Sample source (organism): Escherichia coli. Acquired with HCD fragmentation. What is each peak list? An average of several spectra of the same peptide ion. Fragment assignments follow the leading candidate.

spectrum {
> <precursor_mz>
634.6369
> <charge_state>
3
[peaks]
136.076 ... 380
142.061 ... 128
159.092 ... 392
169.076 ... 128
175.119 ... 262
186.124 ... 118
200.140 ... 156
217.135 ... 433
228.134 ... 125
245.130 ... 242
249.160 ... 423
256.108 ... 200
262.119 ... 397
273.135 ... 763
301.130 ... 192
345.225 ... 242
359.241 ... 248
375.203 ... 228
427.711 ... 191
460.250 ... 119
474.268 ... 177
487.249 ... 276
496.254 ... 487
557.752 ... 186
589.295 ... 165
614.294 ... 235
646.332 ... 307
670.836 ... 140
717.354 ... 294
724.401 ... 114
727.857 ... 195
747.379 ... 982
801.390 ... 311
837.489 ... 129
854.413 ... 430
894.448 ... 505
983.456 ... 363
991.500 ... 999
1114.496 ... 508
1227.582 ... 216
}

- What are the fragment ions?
  175.119 y1 +R, 359.241 y3 +LA, 474.268 y4 +D, 589.295 y5 +D, 717.354 y6 +Q, 854.413 y7 +H, 427.711 y7^2+, 983.456 y8 +E, 1114.496 y9 +M, 557.752 y9^2+, 1227.582 y10 +L, 614.294 y10^2+, 670.836 y11^2+ +L, 727.857 y12^2+ +N, 801.390 y13^2+ +F, 301.130 b2 +NW, 273.135 a2, 200.140 int. NL-28, 217.135 int. LM-28, 228.134 int. NL, 245.130 int. LM, 262.119 int. FN, 375.203 int. FNL, 159.092 imm(W)

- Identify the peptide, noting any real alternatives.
  NWFNLLMEHQDDLAR
Probability: 99%
Runners-up: none found

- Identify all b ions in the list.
  b2.

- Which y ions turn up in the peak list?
  y1, y3, y4, y5, y6, y7, y8, y9, y10, y11, y12 and y13.